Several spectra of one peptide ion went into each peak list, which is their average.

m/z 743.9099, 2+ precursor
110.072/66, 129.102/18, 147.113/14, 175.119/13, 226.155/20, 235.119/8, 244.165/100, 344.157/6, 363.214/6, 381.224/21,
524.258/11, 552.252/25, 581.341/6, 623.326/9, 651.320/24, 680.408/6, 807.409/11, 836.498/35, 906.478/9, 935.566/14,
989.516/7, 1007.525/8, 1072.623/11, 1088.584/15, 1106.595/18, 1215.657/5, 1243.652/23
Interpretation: ASQGAHVGVVTVHPK - confident
Mods: none; Intensity explained: 97%; Bond coverage: 10 of 14; Protein: Uncharacterized protein YidR (yidR, P31455); Location: 69-83; Taxon: Escherichia coli; Stretches of unproven order: A1-G4, G8-V9
Assigned peaks: y2 244.165, imm(H) 110.072, y8 836.498, b6 552.252, b7 651.320, b13 1243.652, y3 381.224, y2-H2O 226.155, y1-H2O 129.102, b12 1106.595, b12-H2O 1088.584, y9 935.566, y1 147.113, y10 1072.623, b9 807.409, a6 524.258, a7 623.326, b10 906.478, internal HP 235.119, b11 1007.525, b11-H2O 989.516, y3-H2O 363.214, b4 344.157, y5 581.341, y6 680.408, a13 1215.657

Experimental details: Biological source: Escherichia coli. Fragmentation by HCD.